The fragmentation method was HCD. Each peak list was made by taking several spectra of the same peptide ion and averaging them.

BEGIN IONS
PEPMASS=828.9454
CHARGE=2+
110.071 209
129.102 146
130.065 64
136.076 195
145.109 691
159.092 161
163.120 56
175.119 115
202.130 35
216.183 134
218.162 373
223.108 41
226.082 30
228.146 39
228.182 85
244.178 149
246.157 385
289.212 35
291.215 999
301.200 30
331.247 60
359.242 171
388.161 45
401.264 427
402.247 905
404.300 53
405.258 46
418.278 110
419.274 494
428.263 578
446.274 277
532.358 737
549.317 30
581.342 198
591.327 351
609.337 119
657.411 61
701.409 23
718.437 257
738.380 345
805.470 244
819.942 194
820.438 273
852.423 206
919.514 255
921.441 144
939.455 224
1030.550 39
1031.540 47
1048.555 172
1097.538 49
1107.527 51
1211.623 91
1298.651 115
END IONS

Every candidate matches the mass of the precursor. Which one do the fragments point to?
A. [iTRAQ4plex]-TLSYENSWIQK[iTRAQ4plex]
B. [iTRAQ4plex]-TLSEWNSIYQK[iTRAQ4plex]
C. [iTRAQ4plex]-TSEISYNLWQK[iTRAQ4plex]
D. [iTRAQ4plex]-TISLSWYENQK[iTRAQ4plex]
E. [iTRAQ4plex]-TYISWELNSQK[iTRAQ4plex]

A, namely [iTRAQ4plex]-TLSYENSWIQK[iTRAQ4plex].

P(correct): 99%
Labelled peaks: 136.076 imm Y; 145.109 cleaved tag; 159.092 imm W; 218.162 a1; 246.157 b1; 291.215 y1; 331.247 a2; 359.242 b2; 388.161 internal NSW; 401.264 y2-18; 402.247 y2-17; 418.278 a3; 419.274 y2; 428.263 b3-18; 446.274 b3; 532.358 y3; 581.342 a4; 591.327 b4-18; 609.337 b4; 701.409 y4-17; 718.437 y4; 738.380 b5; 805.470 y5; 819.942 precursor-18^2+; 820.438 precursor-17^2+; 852.423 b6; 919.514 y6; 921.441 b7-18; 939.455 b7; 1030.550 y7-18; 1031.540 y7-18 M+1; 1048.555 y7; 1107.527 b8-18; 1211.623 y8; 1298.651 y9